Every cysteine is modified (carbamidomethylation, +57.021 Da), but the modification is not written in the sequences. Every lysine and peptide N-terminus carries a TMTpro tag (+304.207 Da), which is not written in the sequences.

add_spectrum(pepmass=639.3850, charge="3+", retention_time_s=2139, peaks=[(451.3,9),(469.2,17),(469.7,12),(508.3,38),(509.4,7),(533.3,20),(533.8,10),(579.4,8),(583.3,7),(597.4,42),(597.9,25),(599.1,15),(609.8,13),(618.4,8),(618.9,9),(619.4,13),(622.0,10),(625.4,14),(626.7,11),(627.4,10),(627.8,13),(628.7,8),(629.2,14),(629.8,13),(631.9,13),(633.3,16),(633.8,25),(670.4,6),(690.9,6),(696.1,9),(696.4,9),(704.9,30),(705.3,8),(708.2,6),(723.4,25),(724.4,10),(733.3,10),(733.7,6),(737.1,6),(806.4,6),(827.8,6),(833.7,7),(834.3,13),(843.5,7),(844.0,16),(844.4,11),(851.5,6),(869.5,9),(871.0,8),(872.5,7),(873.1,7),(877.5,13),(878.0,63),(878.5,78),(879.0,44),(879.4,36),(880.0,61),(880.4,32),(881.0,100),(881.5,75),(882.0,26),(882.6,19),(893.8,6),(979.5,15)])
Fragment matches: y1+ (451.3), y2+ (508.3), y2+ iso1 (509.4), b5++ (533.3), b6++ (597.4), y3-NH3+ (619.4), b8++ (704.9), y4+ (723.4), y4+ iso1 (724.4), b9++ (733.7), y5+ (851.5), y7+ (979.5)
Top hit: KAEGAQSQGK 0.99
PTMs: only the fixed ones
Monoisotopic mass: 1915.1309 Da
Mass error: +1.2 ppm
Intensity explained: 18%
Bonds covered: 5 of 9
Protein match: Ribosome-binding protein 1 (RRBP1, F6TEB4)
Taxon: Macaca mulatta
Neutral mass: 1915.133 Da
Order not shown by the fragments: K1-E3, G4-A5, S7-Q8

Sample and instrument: Sample species: Macaca mulatta. Conditions of this sample: run type: fraction series; material: seminal fluid; mixed conditions: pre-THC, moderate THC, heavy THC and post-discontinuation samples plus pooled reference. Protease: trypsin. Acquisition instrument: Orbitrap Fusion. Fragment tolerance: 0.5 m/z.